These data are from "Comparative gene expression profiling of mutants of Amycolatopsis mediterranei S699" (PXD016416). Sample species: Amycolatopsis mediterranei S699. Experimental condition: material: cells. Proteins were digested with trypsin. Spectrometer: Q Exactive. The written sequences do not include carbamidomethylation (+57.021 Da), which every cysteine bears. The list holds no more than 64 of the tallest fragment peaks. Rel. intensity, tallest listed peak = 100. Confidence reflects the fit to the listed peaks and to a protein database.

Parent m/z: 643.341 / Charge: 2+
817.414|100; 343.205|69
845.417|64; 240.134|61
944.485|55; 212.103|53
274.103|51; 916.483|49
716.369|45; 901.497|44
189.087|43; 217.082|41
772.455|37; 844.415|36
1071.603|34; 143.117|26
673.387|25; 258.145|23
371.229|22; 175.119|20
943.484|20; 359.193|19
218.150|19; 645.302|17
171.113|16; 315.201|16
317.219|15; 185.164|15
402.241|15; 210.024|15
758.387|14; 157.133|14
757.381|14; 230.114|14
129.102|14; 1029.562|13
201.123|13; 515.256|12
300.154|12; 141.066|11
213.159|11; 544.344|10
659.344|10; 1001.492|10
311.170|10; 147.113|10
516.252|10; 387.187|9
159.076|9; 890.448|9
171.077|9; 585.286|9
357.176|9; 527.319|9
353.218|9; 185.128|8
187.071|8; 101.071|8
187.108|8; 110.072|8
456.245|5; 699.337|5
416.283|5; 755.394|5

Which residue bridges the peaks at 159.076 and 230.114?
Measured gap 71.038 versus residue mass 71.037: a match to alanine (A).

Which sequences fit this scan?
GTAIVSLEGDPAR
Chance of being right: 0.99

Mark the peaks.
343.205 -> y3, 212.103 -> b3-H2O, 844.415 -> y8, 175.119 -> y1, 757.381 -> y7, 230.114 -> b3, 515.256 -> y5, 141.066 -> b2-H2O, 159.076 -> b2

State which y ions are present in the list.
y1, y3, y5, y7 and y8.